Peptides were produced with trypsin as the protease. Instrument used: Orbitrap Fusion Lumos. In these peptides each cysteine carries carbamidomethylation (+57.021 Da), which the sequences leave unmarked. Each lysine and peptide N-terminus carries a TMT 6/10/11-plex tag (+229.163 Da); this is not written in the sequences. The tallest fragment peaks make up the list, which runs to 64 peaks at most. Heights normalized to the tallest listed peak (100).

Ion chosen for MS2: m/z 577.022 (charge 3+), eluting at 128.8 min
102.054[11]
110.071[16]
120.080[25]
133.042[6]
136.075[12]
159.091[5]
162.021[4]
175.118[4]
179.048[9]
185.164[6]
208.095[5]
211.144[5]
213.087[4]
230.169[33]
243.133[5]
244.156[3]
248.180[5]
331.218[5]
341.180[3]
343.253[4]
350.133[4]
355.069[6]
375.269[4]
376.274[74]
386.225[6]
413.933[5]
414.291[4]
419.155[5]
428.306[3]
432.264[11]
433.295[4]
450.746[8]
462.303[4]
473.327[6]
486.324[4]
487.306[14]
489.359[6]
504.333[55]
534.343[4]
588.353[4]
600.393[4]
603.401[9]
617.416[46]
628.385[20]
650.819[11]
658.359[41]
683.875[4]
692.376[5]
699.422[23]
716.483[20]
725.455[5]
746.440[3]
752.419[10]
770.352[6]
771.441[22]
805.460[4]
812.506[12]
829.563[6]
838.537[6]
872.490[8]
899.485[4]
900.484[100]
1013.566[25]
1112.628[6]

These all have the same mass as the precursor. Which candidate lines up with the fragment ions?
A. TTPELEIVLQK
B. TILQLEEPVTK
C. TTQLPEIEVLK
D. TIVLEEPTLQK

TTPELEIVLQK (A). Matched b and y ion counts: 12 for A, 2 for B, 4 for C and 5 for D.

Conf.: confident
Interpreted peaks:
ion	m/z
imm. E	102.054
tag ion	230.169
internal EL	243.133
y2-17^2	244.156
b1	331.218
y1	376.274
b2	432.264
y2-18	486.324
y2-17	487.306
y2	504.333
y3-17	600.393
y3	617.416
b4	658.359
y4	716.483
b5	771.441
y5	829.563
a6	872.490
b6	900.484
b7	1013.566
b8	1112.628